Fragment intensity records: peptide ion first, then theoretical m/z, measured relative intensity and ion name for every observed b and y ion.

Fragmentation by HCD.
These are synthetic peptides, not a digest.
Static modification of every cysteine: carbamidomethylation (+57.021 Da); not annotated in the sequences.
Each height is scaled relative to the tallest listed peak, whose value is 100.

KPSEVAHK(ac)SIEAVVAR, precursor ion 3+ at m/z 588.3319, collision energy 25
226.155; 4.00 b2
345.224; 8.00 y3
444.293; 16.00 y4
460.253; 54.00 b8 2+
503.769; 35.01 b9 2+
507.801; 17.00 y9 2+
515.330; 20.00 y5
560.311; 28.00 b10 2+
576.330; 13.00 y10 2+
612.335; 8.00 b6
624.833; 18.99 b11 2+
644.373; 48.00 y6
660.351; 7.00 b12 2+
749.394; 24.00 b7
757.457; 23.00 y7
769.420; 36.01 y14 2+
817.947; 100.00 y15 2+
844.489; 50.98 y8
1014.594; 7.00 y9

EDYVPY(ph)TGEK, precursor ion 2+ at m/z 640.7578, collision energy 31
147.113; 2.00 y1
245.077; 22.00 b2
333.177; 1.00 y3
387.657; 14.00 y6 2+
408.140; 18.01 b3
434.225; 7.00 y4
437.191; 2.00 y7 2+
677.254; 4.00 y5
774.307; 100.00 y6
873.375; 10.00 y7
1036.439; 3.00 y8

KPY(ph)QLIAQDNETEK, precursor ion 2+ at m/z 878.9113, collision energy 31
147.113; 22.00 y1
226.155; 12.00 b2
276.155; 18.99 y2
377.203; 37.01 y3
506.246; 11.00 y4
569.271; 2.00 b9 2+
597.243; 8.00 b4
620.289; 45.00 y5
690.813; 15.00 b11 2+
710.327; 34.01 b5
735.316; 27.00 y6
805.859; 9.00 b13 2+
814.864; 62.99 y13 2+
823.411; 83.98 b6
863.374; 29.00 y7
894.448; 39.99 b7
934.411; 100.00 y8
1022.507; 24.00 b8
1047.495; 42.99 y9
1137.534; 34.01 b9
1160.579; 21.00 y10
1251.577; 7.00 b10
1288.638; 15.00 y11
1380.620; 16.00 b11
1481.667; 7.00 b12
1531.668; 13.00 y12
1610.710; 9.00 b13
1628.720; 11.00 y13

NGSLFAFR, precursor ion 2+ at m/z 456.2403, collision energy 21
172.072; 36.01 b2
175.119; 5.00 y1
259.104; 25.00 b3
270.650; 3.00 y4 2+
322.187; 14.00 y2
327.192; 5.00 y5 2+
370.708; 2.00 y6 2+
372.188; 6.00 b4
393.224; 42.99 y3
399.219; 2.00 y7 2+
519.256; 2.00 b5
540.293; 100.00 y4
653.377; 62.01 y5
740.409; 33.01 y6
797.430; 16.00 y7

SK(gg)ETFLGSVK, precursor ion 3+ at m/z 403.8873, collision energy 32
147.113; 36.01 y1
230.114; 2.00 b3 2+
246.181; 18.01 y2
252.163; 4.00 y5 2+
280.637; 1.00 b4 2+
330.177; 11.00 b2
333.213; 13.00 y3
354.172; 2.00 b5 2+
390.235; 100.00 y4
459.220; 14.00 b3
503.319; 58.01 y5
532.275; 1.00 b9 2+
560.267; 15.00 b4
650.387; 16.00 y6
707.336; 16.00 b5
751.435; 4.00 y7
880.477; 2.00 y8

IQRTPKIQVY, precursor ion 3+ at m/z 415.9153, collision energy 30
182.081; 100.00 y1
242.150; 18.01 b2
281.150; 6.00 y2
362.727; 8.00 b6 2+
398.251; 12.00 b3
483.298; 38.99 b8 2+
499.299; 16.00 b4
532.832; 13.00 b9 2+
566.827; 7.00 y9 2+
596.352; 3.00 b5
724.446; 23.00 b6
837.531; 7.00 b7

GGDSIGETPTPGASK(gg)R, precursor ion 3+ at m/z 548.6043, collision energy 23
115.050; 2.00 b2
230.077; 8.00 b3
317.109; 15.00 b4
365.204; 68.02 y6 2+
415.728; 1.00 y7 2+
430.193; 18.01 b5
464.254; 32.01 y8 2+
487.215; 2.00 b6
504.289; 4.00 y3
514.778; 28.00 y9 2+
575.326; 3.00 y4
579.299; 6.00 y10 2+
607.810; 100.00 y11 2+
616.257; 4.00 b7
632.347; 7.00 y5
664.352; 24.00 y12 2+
707.868; 11.00 y13 2+
717.305; 5.00 b8
729.400; 35.01 y6
765.381; 3.00 y14 2+
814.358; 1.00 b9
830.448; 2.00 y7
915.405; 9.00 b10
927.501; 8.00 y8

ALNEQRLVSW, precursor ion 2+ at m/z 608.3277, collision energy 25
185.128; 14.00 b2
205.097; 35.01 y1
292.129; 100.00 y2
299.171; 7.00 b3
356.690; 3.00 b6 2+
391.198; 4.00 y3
413.233; 6.00 b7 2+
428.214; 3.00 b4
462.767; 3.00 b8 2+
506.283; 5.00 b9 2+
516.267; 6.00 y8 2+
660.383; 7.00 y5
712.374; 7.00 b6
788.441; 15.00 y6
825.458; 18.01 b7
917.484; 15.00 y7
924.526; 100.00 b8
1011.558; 31.01 b9
1031.527; 39.99 y8

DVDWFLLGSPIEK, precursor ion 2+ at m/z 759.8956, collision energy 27
147.113; 6.00 y1
215.103; 15.00 b2
276.155; 7.00 y2
330.130; 28.00 b3
389.239; 1.00 y3
486.292; 37.99 y4
516.209; 22.00 b4
573.324; 23.00 y5
595.334; 1.00 y10 2+
630.346; 100.00 y6
663.277; 20.00 b5
743.430; 60.01 y7
776.361; 20.00 b6
856.514; 60.99 y8
889.445; 8.00 b7
946.467; 3.00 b8
1003.582; 52.98 y9
1033.499; 3.00 b9
1189.662; 9.00 y10
1304.688; 12.00 y11

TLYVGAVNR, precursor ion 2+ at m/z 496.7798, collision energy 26
175.119; 1.00 y1
215.139; 50.98 b2
289.162; 2.00 y2
378.202; 36.01 b3
388.230; 5.00 y3
389.714; 13.00 y7 2+
446.256; 1.00 y8 2+
459.267; 9.00 y4
477.271; 5.00 b4
516.289; 100.00 y5
615.357; 56.98 y6
778.421; 96.00 y7

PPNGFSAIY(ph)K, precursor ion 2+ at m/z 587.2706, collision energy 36
147.113; 40.99 y1
195.113; 5.00 b2
309.156; 7.00 b3
366.177; 6.00 b4
390.142; 100.00 y2
503.227; 29.00 y3
513.246; 7.00 b5
538.744; 28.00 y9 2+
574.264; 24.00 y4
600.278; 7.00 b6
661.296; 33.01 y5
671.315; 30.00 b7
784.399; 23.00 b8
808.364; 7.00 y6
865.386; 26.00 y7
979.428; 22.00 y8
1027.428; 1.00 b9
1076.481; 17.00 y9

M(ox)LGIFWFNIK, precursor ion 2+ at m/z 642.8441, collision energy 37
147.113; 25.00 y1
260.197; 20.00 y2
261.127; 100.00 b2
318.148; 45.00 b3
374.240; 39.99 y3
431.232; 4.00 b4
521.308; 54.98 y4
707.388; 33.01 y5
764.380; 1.00 b6
854.456; 42.99 y6
967.540; 8.00 y7
1024.562; 32.01 y8
1137.646; 5.00 y9